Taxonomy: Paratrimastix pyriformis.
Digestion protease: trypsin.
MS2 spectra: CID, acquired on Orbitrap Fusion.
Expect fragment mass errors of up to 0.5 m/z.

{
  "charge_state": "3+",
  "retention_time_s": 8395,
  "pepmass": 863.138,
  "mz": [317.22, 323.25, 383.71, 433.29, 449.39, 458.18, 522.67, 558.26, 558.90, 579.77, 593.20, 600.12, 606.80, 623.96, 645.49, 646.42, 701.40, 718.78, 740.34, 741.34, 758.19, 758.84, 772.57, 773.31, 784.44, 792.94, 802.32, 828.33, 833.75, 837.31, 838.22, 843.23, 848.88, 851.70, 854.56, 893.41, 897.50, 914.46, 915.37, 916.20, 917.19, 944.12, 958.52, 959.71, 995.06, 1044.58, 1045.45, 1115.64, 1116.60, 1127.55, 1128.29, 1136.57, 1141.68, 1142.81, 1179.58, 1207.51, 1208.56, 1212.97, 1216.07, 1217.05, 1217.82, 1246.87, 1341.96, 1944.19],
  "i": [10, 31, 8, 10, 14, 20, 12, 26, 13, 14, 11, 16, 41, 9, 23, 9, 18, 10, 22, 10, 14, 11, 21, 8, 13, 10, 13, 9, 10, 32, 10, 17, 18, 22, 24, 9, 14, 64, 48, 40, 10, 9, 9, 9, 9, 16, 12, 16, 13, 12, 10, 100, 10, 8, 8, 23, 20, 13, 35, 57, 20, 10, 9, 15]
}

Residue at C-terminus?
R (arginine).

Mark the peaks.
m/z 645.49: y3
m/z 323.25: y3^2+
m/z 1141.68: y8
m/z 606.80: y9^2+
m/z 772.57: y12^2+
m/z 893.41: y14^2+
m/z 944.12: y15^2+
m/z 1136.57: y18^2+
m/z 317.22: b1
m/z 701.40: b4
m/z 802.32: b5
m/z 1044.58: b7
m/z 1115.64: b8
m/z 623.96: b9^2+
m/z 1207.51: b18^2+
m/z 784.44: b5-H2O
m/z 837.31: y13^2+ or b13^2+
m/z 897.50: b6-H2O or y6-NH3
m/z 914.46: b15^2+ or y6
m/z 646.42: y3 M+1
m/z 1045.45: b7 M+1
m/z 1116.60: b8 M+1
m/z 1142.81: y8 M+1

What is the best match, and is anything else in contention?
(tmt)-SPWTTIEAMEANLPGDLK(tmt)R
ID confidence: 0.99

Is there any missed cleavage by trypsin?
1 missed: after K18.

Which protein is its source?
pyruvate dehydrogenase (NADP(+)) (B0F472), residues 512 to 530 (shared; other genes: 1).

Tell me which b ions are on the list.
b1, b4, b5, b7, b8, b9 and b18.

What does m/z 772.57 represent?
m/z 772.57 is y12^2+: the last 12 residues (AMEANLPGDLKR), charge 2+.